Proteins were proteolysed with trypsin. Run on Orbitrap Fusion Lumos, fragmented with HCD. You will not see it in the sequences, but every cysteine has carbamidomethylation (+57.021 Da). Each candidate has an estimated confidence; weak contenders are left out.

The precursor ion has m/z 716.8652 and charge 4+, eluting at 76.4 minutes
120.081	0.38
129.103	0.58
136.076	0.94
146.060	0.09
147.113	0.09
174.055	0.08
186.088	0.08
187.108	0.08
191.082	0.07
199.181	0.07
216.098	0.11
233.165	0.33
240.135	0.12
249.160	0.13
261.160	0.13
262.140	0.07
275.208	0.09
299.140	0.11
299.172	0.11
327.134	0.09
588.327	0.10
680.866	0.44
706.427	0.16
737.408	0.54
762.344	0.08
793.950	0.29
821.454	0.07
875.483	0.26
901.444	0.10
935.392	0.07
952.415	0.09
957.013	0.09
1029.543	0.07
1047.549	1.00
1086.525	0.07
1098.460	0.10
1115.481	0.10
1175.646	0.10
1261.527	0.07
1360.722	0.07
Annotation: [(147.113, "y_1 +K"), (275.208, "y_2 +K"), (706.427, "y_7"), (821.454, "y_8 +D"), (1047.549, "y_10 +PE"), (1175.646, "y_11 +K"), (588.327, "y_11^2"), (1360.722, "y_13 +GQ"), (680.866, "y_13^2"), (737.408, "y_14^2 +L"), (793.950, "y_15^2 +I"), (875.483, "y_16^2 +Y"), (957.013, "y_17^2 +Y"), (261.160, "b_2 +FL"), (762.344, "b_7"), (952.415, "b_8 +W[Trp->Kynurenin]"), (1115.481, "b_9 +Y"), (129.103, "y_1-H2O"), (1029.543, "y_10-H2O"), (935.392, "b_8-NH3"), (1098.460, "b_9-NH3"), (1261.527, "b_10-NH3"), (233.165, "a_2"), (186.088, "internal GQ"), (216.098, "internal NT"), (299.140, "internal YY-CO"), (299.172, "internal LGQ"), (327.134, "internal YY"), (120.081, "imm. F"), (136.076, "imm. Y")]
Rank 1: FLNTNGDW[Trp->Kynurenin]YYILGQKPEDGGGFLKK (0.90)
Calculated mass: 2863.4181 Da; Precursor error: +4.7 ppm; Observed mass: 2863.432 Da